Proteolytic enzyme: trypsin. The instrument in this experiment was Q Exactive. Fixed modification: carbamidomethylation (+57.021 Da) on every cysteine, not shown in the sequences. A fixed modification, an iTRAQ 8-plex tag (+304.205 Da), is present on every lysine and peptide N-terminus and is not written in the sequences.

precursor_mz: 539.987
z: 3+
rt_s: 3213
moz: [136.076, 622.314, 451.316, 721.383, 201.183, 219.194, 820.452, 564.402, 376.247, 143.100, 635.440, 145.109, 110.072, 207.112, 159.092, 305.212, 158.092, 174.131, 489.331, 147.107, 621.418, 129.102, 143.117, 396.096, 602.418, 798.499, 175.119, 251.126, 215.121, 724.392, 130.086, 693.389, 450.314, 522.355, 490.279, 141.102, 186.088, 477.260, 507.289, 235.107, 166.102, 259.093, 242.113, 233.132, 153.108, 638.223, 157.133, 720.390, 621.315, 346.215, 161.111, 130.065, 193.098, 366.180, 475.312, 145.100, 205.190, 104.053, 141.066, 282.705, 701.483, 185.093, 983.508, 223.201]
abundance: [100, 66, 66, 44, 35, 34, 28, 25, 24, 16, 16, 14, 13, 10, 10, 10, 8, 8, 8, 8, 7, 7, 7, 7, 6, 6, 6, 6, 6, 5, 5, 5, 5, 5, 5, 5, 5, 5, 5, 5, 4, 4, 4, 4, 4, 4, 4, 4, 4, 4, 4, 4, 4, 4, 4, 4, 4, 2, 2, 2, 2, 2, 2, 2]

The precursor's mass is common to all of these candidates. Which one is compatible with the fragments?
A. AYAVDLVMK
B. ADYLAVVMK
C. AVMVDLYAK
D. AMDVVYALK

It is D, AMDVVYALK. b and y ions matched to peaks: 2 for A, 2 for B, 6 for C and 11 for D.

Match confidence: confident, 99%
Ion assignments:
104.053	imm(M)
136.076	imm(Y)
207.112	int(YA-CO)
235.107	int(YA)
282.705	y2^2+
305.212	cleaved tag
376.247	b1
451.316	y1
507.289	b2
564.402	y2
622.314	b3
635.440	y3
693.389	a4
721.383	b4
798.499	y4
820.452	b5
983.508	b6